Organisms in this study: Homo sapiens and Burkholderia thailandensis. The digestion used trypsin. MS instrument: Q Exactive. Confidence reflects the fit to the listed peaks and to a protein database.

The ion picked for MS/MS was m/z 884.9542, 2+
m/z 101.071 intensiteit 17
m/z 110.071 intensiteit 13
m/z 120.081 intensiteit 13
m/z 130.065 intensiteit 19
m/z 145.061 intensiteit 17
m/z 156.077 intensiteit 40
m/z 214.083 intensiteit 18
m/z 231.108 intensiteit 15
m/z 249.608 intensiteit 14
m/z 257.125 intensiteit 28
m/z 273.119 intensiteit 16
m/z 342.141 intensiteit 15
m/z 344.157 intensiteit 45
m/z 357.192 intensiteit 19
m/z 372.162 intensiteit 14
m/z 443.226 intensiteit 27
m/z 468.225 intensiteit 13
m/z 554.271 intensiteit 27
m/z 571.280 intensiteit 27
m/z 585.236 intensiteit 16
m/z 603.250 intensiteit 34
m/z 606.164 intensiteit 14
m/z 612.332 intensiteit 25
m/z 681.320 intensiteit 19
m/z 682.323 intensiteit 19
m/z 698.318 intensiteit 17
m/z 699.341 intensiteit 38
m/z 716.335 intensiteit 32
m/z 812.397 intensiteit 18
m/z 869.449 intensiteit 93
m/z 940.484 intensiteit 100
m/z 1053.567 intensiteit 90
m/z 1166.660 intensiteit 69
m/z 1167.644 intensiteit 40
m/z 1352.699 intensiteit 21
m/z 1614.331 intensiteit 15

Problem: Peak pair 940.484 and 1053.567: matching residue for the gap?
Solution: The gap equals 113.083 and corresponds to leucine or isoleucine (L/I), which has a residue mass of 113.084.

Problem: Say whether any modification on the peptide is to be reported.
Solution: No, there is none to report.

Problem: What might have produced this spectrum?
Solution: SGSQGWLLAGIQQVSTH
Conf.: 99%

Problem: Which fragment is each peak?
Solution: y1 +H (156.077) | y2 +T (257.125) | y3 +S (344.157) | y4 +V (443.226) | y5 +Q (571.280) | y6 +Q (699.341) | y8 +GI (869.449) | y9 +A (940.484) | y10 +L (1053.567) | y11 +L (1166.660) | b2 +SG (145.061) | b6 (603.250) | b7 +L (716.335) | y6-NH3 (682.323) | b3-H2O (214.083) | b4-H2O (342.141) | b6-H2O (585.236) | b7-H2O (698.318) | b8-NH3 (812.397) | int. GSQ (273.119) | int. GWL (357.192) | Imm-Q (101.071) | Imm-H (110.071)

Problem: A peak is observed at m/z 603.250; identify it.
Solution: m/z 603.250 corresponds to b6, i.e. the first 6 residues (SGSQGW), charge 1+.

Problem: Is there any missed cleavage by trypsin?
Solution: Missed sites: 0.